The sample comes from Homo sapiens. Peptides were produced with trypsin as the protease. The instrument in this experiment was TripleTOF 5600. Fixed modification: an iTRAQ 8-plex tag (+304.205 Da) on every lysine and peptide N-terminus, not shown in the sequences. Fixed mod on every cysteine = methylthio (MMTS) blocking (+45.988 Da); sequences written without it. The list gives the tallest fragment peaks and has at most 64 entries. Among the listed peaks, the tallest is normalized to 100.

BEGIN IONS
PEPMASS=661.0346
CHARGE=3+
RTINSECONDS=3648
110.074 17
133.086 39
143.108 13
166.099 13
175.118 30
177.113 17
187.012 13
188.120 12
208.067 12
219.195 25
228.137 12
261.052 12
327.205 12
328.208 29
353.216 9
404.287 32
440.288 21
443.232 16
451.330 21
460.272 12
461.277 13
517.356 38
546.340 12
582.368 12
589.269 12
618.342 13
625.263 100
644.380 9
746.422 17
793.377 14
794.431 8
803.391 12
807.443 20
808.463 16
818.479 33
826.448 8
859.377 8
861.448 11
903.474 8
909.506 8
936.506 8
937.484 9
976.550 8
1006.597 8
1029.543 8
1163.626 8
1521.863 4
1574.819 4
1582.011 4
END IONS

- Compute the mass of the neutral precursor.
  1980.082 Da, calculated as (m/z − 1.00728) × 3.

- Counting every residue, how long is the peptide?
  14 residues in total.

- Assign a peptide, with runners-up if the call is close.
  VIVSDVQESFIWVR
Estimated confidence: 0.90

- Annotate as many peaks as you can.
  175.12	y1
404.29	b1
443.23	y3-NH3
460.27	y3
517.36	b2
807.44	y6
818.48	b5
936.51	y7
1163.63	y9
1521.86	b11